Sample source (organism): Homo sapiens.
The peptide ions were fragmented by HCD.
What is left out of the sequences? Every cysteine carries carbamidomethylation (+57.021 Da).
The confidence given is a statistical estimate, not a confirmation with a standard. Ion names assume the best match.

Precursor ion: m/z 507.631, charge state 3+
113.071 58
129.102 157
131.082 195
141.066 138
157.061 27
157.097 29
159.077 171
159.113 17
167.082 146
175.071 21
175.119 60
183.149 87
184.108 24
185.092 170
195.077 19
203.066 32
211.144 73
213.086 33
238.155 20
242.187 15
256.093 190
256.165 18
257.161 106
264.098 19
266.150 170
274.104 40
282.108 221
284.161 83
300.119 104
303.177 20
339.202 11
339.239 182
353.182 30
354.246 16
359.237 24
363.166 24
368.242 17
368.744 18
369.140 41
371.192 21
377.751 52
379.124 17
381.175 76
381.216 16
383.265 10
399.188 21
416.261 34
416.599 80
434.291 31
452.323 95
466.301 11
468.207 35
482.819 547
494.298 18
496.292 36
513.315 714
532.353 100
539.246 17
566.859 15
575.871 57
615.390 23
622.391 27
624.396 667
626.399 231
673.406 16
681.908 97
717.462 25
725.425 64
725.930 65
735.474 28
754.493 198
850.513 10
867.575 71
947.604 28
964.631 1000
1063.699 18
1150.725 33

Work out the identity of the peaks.
131.082 [a2]; 141.066 [b2-H2O]; 157.097 [PS-CO internal]; 159.077 [b2]; 167.082 [PS-H2O internal]; 175.071 [SD-CO internal]; 175.119 [y1]; 183.149 [PL-CO internal]; 185.092 [PS internal]; 203.066 [SD internal]; 211.144 [PL internal]; 213.086 [DP internal]; 242.187 [LK internal]; 256.093 [b3-H2O]; 257.161 [y4^2+]; 266.150 [PSV-H2O internal]; 274.104 [b3]; 282.108 [SDP-H2O internal]; 284.161 [PSV internal]; 300.119 [SDP internal]; 303.177 [y2]; 339.202 [PLQ internal]; 339.239 [PLK internal]; 377.751 [y6^2+]; 381.216 [PSVP internal]; 399.188 [DPSV internal]; 416.261 [y3]; 416.599 [y11^3+]; 434.291 [y7^2+]; 452.323 [PLKI internal]; 482.819 [y8^2+]; 494.298 [PSVPL internal]; 496.292 [y4-NH3]; 513.315 [y4]; 532.353 [y9^2+]; 539.246 [b6-H2O]; 566.859 [y10-H2O^2+]; 575.871 [y10^2+]; 615.390 [y11-H2O^2+]; 622.391 [PSVPLK internal]; 624.396 [y11^2+]; 626.399 [y5]; 681.908 [y12^2+]; 725.425 [y13^2+]; 725.930 [y13^2+ iso1]; 754.493 [y6]; 867.575 [y7]; 947.604 [y8-NH3]; 964.631 [y8]; 1063.699 [y9]; 1150.725 [y10]

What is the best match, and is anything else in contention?
ASDPSVPLKIPLQR (prob. 0.99)